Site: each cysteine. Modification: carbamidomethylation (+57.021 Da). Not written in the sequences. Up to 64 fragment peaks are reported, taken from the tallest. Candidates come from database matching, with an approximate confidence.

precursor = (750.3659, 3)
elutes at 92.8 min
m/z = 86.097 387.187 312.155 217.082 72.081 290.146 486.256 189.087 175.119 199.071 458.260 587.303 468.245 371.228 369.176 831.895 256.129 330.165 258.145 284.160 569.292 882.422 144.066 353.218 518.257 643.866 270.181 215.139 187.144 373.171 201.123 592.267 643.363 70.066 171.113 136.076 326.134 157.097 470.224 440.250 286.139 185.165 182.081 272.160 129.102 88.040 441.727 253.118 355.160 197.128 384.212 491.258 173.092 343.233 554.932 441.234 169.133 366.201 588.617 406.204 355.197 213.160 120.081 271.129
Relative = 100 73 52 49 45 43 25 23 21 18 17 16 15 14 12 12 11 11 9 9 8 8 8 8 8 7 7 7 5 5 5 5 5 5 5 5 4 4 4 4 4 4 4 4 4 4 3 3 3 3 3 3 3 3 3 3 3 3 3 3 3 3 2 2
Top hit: DTLGVTPNTFRPPYGDIDDR, probability 90%
Precursor error: -0.1 ppm
Backbone bonds with an ion: 8 of 19
Protein: Chitin deacetylase 1 (CDA1, J9VPD7)
Stretches of unproven order: D1-T2, P7-D16, I17-D18
Peak annotations: 70.066 is imm P, 72.081 is imm V, 86.097 is imm L/I, 88.040 is a1, 120.081 is imm F, 129.102 is int. GV-CO, 136.076 is imm Y, 157.097 is int. GV, 171.113 is int. LG, 175.119 is y1, 187.144 is int. TL-CO, 189.087 is a2, 197.128 is int. TL-H2O, 199.071 is b2-H2O, 201.123 is int. VT, 215.139 is int. TL, 217.082 is b2, 258.145 is int. GVT, 270.181 is int. LGV, 272.160 is int. TLG, 286.139 is int. GDI, 290.146 is y2, 312.155 is b3-H2O, 330.165 is b3, 355.197 is int. GVTP, 369.176 is b4-H2O, 371.228 is int. TLGV, 387.187 is b4, 458.260 is a5, 468.245 is b5-H2O, 486.256 is b5, 518.257 is y4, 569.292 is b6-H2O, 587.303 is b6, 831.895 is y14++, 882.422 is y15++

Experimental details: Sample organism: Cryptococcus neoformans VNI. Protease used: trypsin. Source instrument: Q Exactive HF.